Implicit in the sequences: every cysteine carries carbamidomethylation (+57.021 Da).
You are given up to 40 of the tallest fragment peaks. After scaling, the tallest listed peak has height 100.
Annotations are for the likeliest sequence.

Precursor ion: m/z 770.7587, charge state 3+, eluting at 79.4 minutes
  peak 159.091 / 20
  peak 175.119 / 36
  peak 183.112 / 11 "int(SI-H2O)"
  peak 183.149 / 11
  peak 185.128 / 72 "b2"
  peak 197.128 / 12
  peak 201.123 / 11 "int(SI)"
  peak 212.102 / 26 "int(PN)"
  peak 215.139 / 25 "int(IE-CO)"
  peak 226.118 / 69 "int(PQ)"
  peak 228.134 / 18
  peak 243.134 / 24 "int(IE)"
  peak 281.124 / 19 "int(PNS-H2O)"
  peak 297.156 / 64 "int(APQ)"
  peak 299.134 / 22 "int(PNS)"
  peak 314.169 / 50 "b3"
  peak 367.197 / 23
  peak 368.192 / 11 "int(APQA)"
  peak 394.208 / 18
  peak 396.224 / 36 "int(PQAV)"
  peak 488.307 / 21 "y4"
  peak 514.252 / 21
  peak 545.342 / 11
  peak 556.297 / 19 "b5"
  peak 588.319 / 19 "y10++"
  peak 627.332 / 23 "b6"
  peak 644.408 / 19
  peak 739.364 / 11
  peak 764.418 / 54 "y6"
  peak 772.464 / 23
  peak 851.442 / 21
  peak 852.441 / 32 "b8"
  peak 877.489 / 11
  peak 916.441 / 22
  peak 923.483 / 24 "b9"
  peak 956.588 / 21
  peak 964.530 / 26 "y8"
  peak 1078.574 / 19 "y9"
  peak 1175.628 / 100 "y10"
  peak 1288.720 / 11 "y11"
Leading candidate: AIEIEAPQAVLPNSIFEVEIK, probability 99%
Mods: none
Formula: C106H172N24O33
Precursor mass error: +1.0 ppm
Share of listed intensity explained: 73%
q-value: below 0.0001
Protein match: Cytochrome f (petA, A0T0C9)
Protein positions: 60-80
Taxon: Phaeodactylum tricornutum
Precursor neutral mass: 2309.254 Da
Order taken from the database: A1-I2, I4-E5, P7-Q8, S14-I15, F16-E17, V18-K21

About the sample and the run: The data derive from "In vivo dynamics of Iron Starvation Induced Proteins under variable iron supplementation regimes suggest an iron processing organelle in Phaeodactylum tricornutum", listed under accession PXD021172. Taxon: Phaeodactylum tricornutum. enzyme=trypsin. The instrument used was Q Exactive Plus.